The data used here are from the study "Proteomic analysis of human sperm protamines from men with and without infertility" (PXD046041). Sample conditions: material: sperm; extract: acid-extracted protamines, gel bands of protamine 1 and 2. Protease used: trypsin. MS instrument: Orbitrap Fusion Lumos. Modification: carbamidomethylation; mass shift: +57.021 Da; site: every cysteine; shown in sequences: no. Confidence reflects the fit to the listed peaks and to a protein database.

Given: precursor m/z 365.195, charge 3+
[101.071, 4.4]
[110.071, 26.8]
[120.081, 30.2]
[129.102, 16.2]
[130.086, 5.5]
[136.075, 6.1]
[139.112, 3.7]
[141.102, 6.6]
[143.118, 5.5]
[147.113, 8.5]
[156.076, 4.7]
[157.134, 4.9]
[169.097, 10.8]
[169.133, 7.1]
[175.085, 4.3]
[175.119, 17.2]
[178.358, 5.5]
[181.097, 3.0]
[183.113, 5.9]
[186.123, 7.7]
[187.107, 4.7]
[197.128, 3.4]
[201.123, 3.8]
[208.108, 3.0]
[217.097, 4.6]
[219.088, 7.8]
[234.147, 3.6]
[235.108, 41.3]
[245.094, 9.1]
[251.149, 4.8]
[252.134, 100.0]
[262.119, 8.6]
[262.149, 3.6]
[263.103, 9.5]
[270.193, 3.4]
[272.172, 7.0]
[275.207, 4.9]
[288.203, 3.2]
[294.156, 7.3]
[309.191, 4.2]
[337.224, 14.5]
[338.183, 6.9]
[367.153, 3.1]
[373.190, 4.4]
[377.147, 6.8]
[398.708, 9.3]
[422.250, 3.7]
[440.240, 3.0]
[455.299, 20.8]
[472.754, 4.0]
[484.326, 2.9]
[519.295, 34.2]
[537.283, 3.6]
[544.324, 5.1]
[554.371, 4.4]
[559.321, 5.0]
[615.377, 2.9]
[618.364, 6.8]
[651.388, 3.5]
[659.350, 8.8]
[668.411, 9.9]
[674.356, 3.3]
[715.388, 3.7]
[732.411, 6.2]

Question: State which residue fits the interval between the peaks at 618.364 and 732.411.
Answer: The difference is 114.047, which corresponds to asparagine (N), residue mass 114.043.

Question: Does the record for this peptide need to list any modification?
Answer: The answer is yes: oxidation on M7.

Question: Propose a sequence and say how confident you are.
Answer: VDFNVPM(+15.99)KK
Estimated confidence: near certain, 99%
Other possibilities: -

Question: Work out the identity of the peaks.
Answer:
120.081,imm F
129.102,y1-H2O+
130.086,y1-NH3+
147.113,y1+
187.107,a2+
275.207,y2+
440.240,y7++
455.299,y4-CH4SO+
519.295,y4+
618.364,y5+
668.411,y6-CH4SO+
732.411,y6+

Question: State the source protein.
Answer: Phosphoglycerate kinase 2 (PGK2, P07205), residues 23 to 31.